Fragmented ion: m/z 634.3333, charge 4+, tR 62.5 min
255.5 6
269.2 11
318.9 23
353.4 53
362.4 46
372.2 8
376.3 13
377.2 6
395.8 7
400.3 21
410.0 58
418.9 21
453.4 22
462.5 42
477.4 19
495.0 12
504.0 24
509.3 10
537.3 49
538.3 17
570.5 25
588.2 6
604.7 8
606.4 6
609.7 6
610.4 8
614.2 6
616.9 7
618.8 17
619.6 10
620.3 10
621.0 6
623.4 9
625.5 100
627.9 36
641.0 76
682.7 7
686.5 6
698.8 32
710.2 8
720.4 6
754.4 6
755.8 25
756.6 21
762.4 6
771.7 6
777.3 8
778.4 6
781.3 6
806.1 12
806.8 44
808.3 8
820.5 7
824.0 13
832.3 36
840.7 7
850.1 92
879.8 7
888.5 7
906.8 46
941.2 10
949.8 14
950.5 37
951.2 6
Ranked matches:
1. (+229.16)-GLHVSLSTDDPMQFHYTK(+229.16) [99%]
Modified residues: a TMT 6/10/11-plex tag on the N-terminus and a TMT 6/10/11-plex tag on K18
Elemental formula: C108[13C]8H178N26[15N]2O33S
Theoretical neutral mass: 2533.3041 Da
Backbone bonds with an ion: 13 of 17
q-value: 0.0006
Precursor neutral mass: 2533.304 Da
Order not fixed by the main ion series: G1-L2, P11-Q13, H15-Y16
Explained peaks:
255.5 6 n/a
269.2 11 b3++
318.9 23 b4++
353.4 53 n/a
362.4 46 b5++
372.2 8 a2
376.3 13 y1
377.2 6 n/a
395.8 7 n/a
400.3 21 b2
410.0 58 n/a
418.9 21 b6++
453.4 22 n/a
462.5 42 b7++
477.4 19 y2
495.0 12 n/a
504.0 24 n/a
509.3 10 a3
537.3 49 b3
538.3 17 b3 isotope
570.5 25 b9++
588.2 6 n/a
604.7 8 n/a
606.4 6 n/a
609.7 6 n/a
610.4 8 n/a
614.2 6 n/a
616.9 7 n/a
618.8 17 n/a
619.6 10 n/a
620.3 10 n/a
621.0 6 n/a
623.4 9 y3-NH3
625.5 100 n/a
627.9 36 b10++
641.0 76 y8++
682.7 7 n/a
686.5 6 n/a
698.8 32 y9++
710.2 8 n/a
720.4 6 n/a
754.4 6 n/a
755.8 25 y10++
756.6 21 n/a
762.4 6 n/a
771.7 6 n/a
777.3 8 y4
778.4 6 n/a
781.3 6 n/a
806.1 12 b13++
806.8 44 y11++
808.3 8 n/a
820.5 7 n/a
824.0 13 n/a
832.3 36 n/a
840.7 7 n/a
850.1 92 y12++
879.8 7 n/a
888.5 7 n/a
906.8 46 y13++
941.2 10 y14-H2O++
949.8 14 y14++
950.5 37 n/a
951.2 6 n/a

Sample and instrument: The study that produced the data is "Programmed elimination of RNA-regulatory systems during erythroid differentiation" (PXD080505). Species in the dataset: Homo sapiens and Mus musculus. Sample details: material: sorted blood reticulocytes; method: TMT multiplexed, SPS-MS3 with FAIMS; fraction: BPRP fraction 10. Protease used: trypsin. The spectra were recorded with CID fragmentation. The fragment scans are low resolution (about ±0.5 m/z).